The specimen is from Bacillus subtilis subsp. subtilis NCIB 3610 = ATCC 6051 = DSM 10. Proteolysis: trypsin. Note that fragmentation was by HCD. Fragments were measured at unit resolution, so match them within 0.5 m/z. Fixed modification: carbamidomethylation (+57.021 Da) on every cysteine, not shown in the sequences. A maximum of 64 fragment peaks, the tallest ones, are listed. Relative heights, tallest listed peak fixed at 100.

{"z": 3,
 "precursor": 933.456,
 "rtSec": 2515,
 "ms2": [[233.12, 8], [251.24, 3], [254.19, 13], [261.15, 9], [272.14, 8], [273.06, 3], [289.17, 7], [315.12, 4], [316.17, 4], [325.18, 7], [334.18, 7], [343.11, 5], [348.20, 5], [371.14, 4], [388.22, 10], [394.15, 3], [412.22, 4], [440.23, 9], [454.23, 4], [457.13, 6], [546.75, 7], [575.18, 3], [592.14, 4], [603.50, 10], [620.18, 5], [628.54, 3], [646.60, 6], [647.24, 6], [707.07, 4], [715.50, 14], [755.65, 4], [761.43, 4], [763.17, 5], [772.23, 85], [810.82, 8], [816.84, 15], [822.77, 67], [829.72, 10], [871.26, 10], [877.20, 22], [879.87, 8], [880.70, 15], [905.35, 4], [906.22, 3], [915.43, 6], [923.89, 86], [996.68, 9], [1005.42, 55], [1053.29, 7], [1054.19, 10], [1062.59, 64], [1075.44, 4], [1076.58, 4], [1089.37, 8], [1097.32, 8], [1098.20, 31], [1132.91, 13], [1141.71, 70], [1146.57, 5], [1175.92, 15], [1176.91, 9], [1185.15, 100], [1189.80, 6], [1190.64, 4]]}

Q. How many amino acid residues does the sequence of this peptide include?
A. It contains 25 residues.

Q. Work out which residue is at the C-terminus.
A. R, that is, arginine.

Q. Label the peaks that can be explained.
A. 316.17 -> b3-H2O; 334.18 -> b3; 388.22 -> y3; 454.23 -> y7^2; 546.75 -> y9^2; 603.50 -> y10^2; 715.50 -> y12^2; 772.23 -> y13^2; 822.77 -> y22^3; 829.72 -> y14^2; 877.20 -> y23^3; 879.87 -> y15^2; 923.89 -> y16^2; 1005.42 -> y17^2; 1141.71 -> b21^2 or b11; 1175.92 -> y21-H2O^2 or y21-NH3^2

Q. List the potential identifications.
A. GIYPSSANYSTDLHSLGQYVQEGRR
Conf.: 99%

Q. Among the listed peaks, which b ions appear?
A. b3.

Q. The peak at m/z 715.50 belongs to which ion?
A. m/z 715.50 is labelled y12^2, which refers to the last 12 residues (HSLGQYVQEGRR), charge 2+.

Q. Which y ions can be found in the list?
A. y3, y7, y9, y10, y12, y13, y14, y15, y16, y17, y22 and y23.